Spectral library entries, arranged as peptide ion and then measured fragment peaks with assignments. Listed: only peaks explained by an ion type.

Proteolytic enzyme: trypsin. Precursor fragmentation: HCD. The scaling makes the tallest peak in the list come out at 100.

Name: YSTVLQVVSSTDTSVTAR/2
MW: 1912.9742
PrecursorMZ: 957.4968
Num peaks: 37
173.128 3 TV-CO internal
175.119 8 y1
183.113 2 TV-H2O internal
201.123 6 TV internal
228.134 3 QV internal
233.092 4 b2-H2O
242.150 15 LQ internal
246.157 2 y2
251.103 3 b2
270.145 8 STV-H2O internal
288.155 8 STV internal
334.139 30 b3-H2O
341.217 15 VLQ internal
347.205 4 y3
352.151 4 b3
401.239 4 STVL internal
423.223 4 a4
433.208 16 b4-H2O
451.220 8 b4
533.303 4 y5
546.294 4 b5-H2O
634.353 21 y6
674.349 3 b6-H2O
692.371 4 b6
749.380 8 y7
773.422 7 b7-H2O
791.430 3 b7
850.425 12 y8
937.455 28 y9
1024.488 83 y10
1105.553 4 y11-H2O
1123.558 100 y11
1222.627 63 y12
1332.686 8 y13-H2O
1333.669 15 y13-NH3
1350.685 53 y13
1463.778 31 y14
Estimated confidence: confident

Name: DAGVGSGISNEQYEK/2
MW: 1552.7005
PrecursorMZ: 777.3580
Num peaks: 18
147.112 6 y1
157.096 6 GV internal
159.076 12 a2
187.071 30 b2
244.092 100 b3
315.166 36 ISN internal
372.189 7 GISN internal
439.218 10 y3
567.279 10 y4
678.315 6 y5-H2O
810.363 23 y6
880.371 7 y7-NH3
897.388 71 y7
1010.470 9 y8
1067.503 38 y9
1154.530 13 y10
1194.533 12 y11-NH3
1211.549 83 y11
Estimated confidence: confident

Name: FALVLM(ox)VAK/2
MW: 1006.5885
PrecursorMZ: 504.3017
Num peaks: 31
147.112 9 y1
157.133 3 AL-CO internal
185.128 3 AL internal
185.165 21 LV-CO internal
191.118 100 a2
200.139 2 y2-H2O
201.122 2 y2-NH3
213.160 15 LV internal
218.150 11 y2
219.113 87 b2
247.110 1 M(ox)V internal
261.127 11 LM(ox) internal
317.218 15 y3
318.148 3 M(ox)VA internal
326.241 6 LVL internal
332.196 17 b3
338.708 1 y6++
360.195 20 VLM(ox) internal
400.255 11 y4-CH4SO
431.230 3 LM(ox)VA internal
459.265 6 VLM(ox)V internal
464.252 18 y4
473.280 8 LVLM(ox) internal
513.339 33 y5-CH4SO
544.349 2 b5
577.338 55 y5
612.407 28 y6-CH4SO
676.405 51 y6
725.491 46 y7-CH4SO
789.488 42 y7
796.530 22 y8-CH4SO
Estimated confidence: confident

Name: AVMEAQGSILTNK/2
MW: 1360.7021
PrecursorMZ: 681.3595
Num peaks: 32
143.118 83 a2
147.113 11 y1
171.113 65 b2
173.092 6 EA-CO internal
173.128 18 SI-CO internal
183.076 6 EA-H2O internal
200.102 7 AQ internal
201.087 22 EA internal
201.123 6 SI internal
203.121 8 VM-CO internal
215.138 5 LT internal
231.117 6 VM internal
233.094 38 ME-CO internal
258.144 6 GSI internal
261.090 68 ME internal
261.156 30 y2
302.153 26 b3
332.126 43 MEA internal
345.178 9 y3-NH3
362.204 64 y3
431.197 28 b4
466.262 5 y9++
475.287 59 y4
588.374 20 y5
675.404 10 y6
714.408 8 y7-H2O
732.424 100 y7
843.460 51 y8-NH3
860.488 32 y8
913.511 7 y9-H2O
931.523 97 y9
1060.567 63 y10
Estimated confidence: confident

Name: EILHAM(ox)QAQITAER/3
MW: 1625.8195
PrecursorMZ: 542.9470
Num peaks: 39
173.092 3 TA internal
175.119 28 y1
200.103 9 QA internal
215.139 24 a2
225.123 3 b2-H2O
243.133 6 b2
251.150 9 LH internal
287.135 8 y2-NH3
304.161 4 y2
322.187 3 LHA internal
347.175 13 b6-H2O++
350.194 7 y6-H2O++
358.172 3 y3-NH3
375.197 25 y3
411.203 3 b7-H2O++
420.205 4 b7++
446.721 3 b8-H2O++
447.219 3 b8-H2O++ iso1
458.236 3 y4-H2O
459.221 4 y4-NH3
475.267 16 b4-H2O
476.245 100 y4
493.277 8 b4
546.303 30 b5-H2O
564.314 12 b5
571.323 3 y5-H2O
589.330 95 y5
693.340 37 b6-H2O
699.381 6 y6-H2O
700.360 30 y6-NH3
711.356 20 b6
717.389 63 y6
775.409 3 b7-CH4SO
788.426 9 y7
821.395 19 b7-H2O
839.405 16 b7
892.437 10 b8-H2O
910.445 14 b8
1038.506 8 b9
Estimated confidence: confident